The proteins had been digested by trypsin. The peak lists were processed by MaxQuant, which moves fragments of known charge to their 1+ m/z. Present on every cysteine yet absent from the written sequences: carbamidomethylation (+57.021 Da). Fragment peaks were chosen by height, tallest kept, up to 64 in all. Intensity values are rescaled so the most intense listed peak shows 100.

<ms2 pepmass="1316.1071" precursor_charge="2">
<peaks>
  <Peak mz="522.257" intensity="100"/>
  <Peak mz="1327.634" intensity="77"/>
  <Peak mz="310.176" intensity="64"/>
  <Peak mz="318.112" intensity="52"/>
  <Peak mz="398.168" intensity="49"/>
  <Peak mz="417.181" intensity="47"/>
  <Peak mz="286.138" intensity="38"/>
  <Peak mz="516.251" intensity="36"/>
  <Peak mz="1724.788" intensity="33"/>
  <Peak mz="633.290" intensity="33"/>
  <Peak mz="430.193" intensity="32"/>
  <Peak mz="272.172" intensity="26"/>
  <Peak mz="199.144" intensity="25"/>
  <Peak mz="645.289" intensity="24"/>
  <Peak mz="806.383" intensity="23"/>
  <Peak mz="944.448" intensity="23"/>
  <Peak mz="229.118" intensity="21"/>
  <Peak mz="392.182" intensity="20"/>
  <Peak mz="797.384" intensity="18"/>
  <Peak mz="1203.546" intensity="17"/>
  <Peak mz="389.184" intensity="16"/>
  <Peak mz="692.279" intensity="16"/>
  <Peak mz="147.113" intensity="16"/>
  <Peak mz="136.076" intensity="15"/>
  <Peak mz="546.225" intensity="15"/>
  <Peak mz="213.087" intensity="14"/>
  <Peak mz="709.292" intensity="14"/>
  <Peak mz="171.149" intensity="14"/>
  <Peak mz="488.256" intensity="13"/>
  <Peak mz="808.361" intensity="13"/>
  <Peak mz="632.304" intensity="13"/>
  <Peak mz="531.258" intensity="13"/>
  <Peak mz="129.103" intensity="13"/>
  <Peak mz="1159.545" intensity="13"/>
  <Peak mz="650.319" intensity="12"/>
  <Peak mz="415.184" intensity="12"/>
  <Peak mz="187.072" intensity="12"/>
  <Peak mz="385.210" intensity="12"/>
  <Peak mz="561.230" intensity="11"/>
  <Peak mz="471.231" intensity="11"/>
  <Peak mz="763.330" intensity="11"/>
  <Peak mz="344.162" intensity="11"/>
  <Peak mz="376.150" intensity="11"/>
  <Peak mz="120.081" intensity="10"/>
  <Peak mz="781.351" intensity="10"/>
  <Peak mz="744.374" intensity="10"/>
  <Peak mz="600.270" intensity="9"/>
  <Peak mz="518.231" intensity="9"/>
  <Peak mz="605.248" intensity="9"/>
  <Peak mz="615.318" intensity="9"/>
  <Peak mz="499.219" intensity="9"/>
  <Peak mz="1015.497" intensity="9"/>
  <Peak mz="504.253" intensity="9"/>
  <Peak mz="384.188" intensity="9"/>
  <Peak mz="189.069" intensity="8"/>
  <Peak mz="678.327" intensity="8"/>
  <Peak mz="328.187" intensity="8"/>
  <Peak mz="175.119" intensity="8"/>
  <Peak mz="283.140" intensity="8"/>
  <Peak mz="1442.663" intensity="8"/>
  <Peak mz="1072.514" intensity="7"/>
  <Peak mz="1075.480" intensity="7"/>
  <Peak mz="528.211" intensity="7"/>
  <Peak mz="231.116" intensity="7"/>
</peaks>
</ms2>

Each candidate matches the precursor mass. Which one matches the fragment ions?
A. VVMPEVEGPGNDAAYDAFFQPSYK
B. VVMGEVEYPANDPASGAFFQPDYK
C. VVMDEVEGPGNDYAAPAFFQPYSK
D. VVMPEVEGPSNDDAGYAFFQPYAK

Answer: B
In terms of matched b and y ions, the counts are 3 for A, 15 for B, 2 for C and 2 for D.

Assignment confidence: confident, 99%
Peak identities:
  147.11 y1
  310.18 y2
  522.26 y4
  650.32 y5
  797.38 y6
  944.45 y7
  1015.50 y8
  1072.51 y9
  1159.55 y10
  1327.63 y12
  1442.66 y13
  1724.79 y16
  199.14 b2
  516.25 b5
  615.32 b6
  129.10 y1-H2O
  632.30 y5-H2O
  633.29 y5-NH3
  171.15 a2
  488.26 a5
  187.07 internal GE
  189.07 internal MG
  213.09 internal DP
  229.12 internal EV
  231.12 internal VM
  283.14 internal PAN
  286.14 internal GEV
  318.11 internal MGE
  376.15 internal PDY
  384.19 internal PASGA
  392.18 internal VEY
  398.17 internal PAND
  415.18 internal GEVE
  417.18 internal VMGE
  531.26 internal PASGAF
  120.08 imm F
  136.08 imm Y